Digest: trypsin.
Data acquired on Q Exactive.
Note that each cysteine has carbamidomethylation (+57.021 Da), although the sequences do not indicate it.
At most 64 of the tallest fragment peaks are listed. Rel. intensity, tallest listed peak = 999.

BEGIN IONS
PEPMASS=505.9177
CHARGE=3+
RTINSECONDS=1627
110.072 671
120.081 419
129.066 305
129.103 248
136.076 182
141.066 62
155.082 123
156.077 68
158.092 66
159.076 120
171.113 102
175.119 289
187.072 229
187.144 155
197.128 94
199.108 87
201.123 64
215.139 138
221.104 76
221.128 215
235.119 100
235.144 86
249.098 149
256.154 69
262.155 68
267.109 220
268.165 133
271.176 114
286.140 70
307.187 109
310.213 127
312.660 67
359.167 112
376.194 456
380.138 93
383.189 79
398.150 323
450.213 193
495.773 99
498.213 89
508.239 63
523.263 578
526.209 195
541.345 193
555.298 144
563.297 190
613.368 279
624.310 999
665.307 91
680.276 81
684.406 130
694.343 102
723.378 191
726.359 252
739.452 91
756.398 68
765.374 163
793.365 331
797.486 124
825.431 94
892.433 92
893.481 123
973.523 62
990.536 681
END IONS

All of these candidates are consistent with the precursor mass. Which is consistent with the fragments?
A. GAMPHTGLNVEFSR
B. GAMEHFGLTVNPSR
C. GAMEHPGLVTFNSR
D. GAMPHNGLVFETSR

Choice C, GAMEHPGLVTFNSR.

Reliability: 99%
Assignments:
624.310,y5
990.536,y9
110.072,imm H
523.263,y4
376.194,y3
120.081,imm F
793.365,b8
398.150,internal MEH
129.066,b2
175.119,y1
267.109,internal EH
526.209,b5
723.378,y6
765.374,a8
249.098,internal EH-H2O
555.298,y10-H2O 2+
268.165,internal PGL
893.481,y8
155.082,internal PG
359.167,y3-NH3
171.113,internal GL
694.343,y12 2+
235.119,internal HP
495.773,y9 2+
380.138,internal MEH-H2O
892.433,b9
498.213,a5
680.276,b7
262.155,y2
312.660,y5 2+
158.092,y1-NH3
201.123,internal VT